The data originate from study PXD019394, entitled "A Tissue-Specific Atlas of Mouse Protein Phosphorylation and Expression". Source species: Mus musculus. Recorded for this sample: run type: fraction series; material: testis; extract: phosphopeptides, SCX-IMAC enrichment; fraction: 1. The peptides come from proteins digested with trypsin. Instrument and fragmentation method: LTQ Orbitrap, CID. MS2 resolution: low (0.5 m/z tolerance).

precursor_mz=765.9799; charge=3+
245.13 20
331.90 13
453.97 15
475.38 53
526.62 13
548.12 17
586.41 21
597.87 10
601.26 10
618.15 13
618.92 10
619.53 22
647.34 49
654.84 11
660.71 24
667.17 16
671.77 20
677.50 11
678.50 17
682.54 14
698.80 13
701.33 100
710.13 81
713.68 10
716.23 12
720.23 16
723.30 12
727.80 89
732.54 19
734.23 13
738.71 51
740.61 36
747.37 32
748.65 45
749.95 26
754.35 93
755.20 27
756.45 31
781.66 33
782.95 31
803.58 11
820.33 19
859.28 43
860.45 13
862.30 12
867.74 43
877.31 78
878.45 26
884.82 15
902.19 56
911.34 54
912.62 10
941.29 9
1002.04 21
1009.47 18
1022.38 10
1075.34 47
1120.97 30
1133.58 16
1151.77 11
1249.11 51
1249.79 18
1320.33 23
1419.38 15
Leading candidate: LLEDS(ph)ES(ph)GEEAVGSNGSSLQK - 0.90
Modifications: phosphorylation on S5 and phosphorylation on S7
Molecular formula: C86H144N24O45P2
Share of listed intensity explained: 43%
Bonds covered: 7 of 20
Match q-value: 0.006
Residues whose order the peaks leave open: L1-E10, S14-G16, S18-Q20
Interpreted peaks:
245.13 20 n/a
331.90 13 n/a
453.97 15 n/a
475.38 53 y4
526.62 13 n/a
548.12 17 n/a
586.41 21 n/a
597.87 10 n/a
601.26 10 y6-18
618.15 13 n/a
618.92 10 n/a
619.53 22 n/a
647.34 49 n/a
654.84 11 n/a
660.71 24 b11^2
667.17 16 n/a
671.77 20 n/a
677.50 11 n/a
678.50 17 n/a
682.54 14 n/a
698.80 13 n/a
701.33 100 b12-18^2
710.13 81 b12^2
713.68 10 n/a
716.23 12 y7-17 or y15-98^2
720.23 16 n/a
723.30 12 n/a
727.80 89 n/a
732.54 19 n/a
734.23 13 n/a
738.71 51 b13^2
740.61 36 n/a
747.37 32 n/a
748.65 45 n/a
749.95 26 n/a
754.35 93 n/a
755.20 27 n/a
756.45 31 n/a
781.66 33 n/a
782.95 31 n/a
803.58 11 n/a
820.33 19 y8
859.28 43 n/a
860.45 13 n/a
862.30 12 b17-98^2
867.74 43 b16^2
877.31 78 y9
878.45 26 y9 iso1
884.82 15 n/a
902.19 56 b17-18^2
911.34 54 b17^2
912.62 10 n/a
941.29 9 n/a
1002.04 21 n/a
1009.47 18 n/a
1022.38 10 b9-98
1075.34 47 b20^2
1120.97 30 n/a
1133.58 16 n/a
1151.77 11 n/a
1249.11 51 b10
1249.79 18 n/a
1320.33 23 b11
1419.38 15 b12